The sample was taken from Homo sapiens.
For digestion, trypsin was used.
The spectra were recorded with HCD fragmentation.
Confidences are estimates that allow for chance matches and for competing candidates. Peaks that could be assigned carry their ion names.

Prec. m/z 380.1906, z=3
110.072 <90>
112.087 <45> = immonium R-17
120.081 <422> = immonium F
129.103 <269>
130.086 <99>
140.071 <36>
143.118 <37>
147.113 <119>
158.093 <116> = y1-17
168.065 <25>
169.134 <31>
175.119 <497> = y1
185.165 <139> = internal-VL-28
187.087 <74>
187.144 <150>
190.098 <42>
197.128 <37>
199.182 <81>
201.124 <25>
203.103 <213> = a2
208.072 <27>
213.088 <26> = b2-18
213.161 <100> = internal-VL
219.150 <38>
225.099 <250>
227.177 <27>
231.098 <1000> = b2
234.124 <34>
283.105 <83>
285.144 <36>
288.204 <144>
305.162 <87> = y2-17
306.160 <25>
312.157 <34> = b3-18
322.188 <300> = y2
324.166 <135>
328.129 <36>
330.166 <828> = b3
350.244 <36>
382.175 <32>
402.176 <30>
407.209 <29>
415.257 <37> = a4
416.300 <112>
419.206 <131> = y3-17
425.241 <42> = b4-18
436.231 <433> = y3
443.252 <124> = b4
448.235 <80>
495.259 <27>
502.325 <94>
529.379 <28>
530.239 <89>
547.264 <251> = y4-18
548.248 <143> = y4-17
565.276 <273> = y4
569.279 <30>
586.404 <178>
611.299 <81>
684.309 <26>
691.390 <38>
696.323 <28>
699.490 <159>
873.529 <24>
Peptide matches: {"TEVLMENFR": "very high"}
Elemental formula: C49H79N13O16S; Protein: RuvB-like 1 (RUVBL1, Q9Y265); Residues: 109-117; Protein's organism: Homo sapiens; Observed mass: 1137.550 Da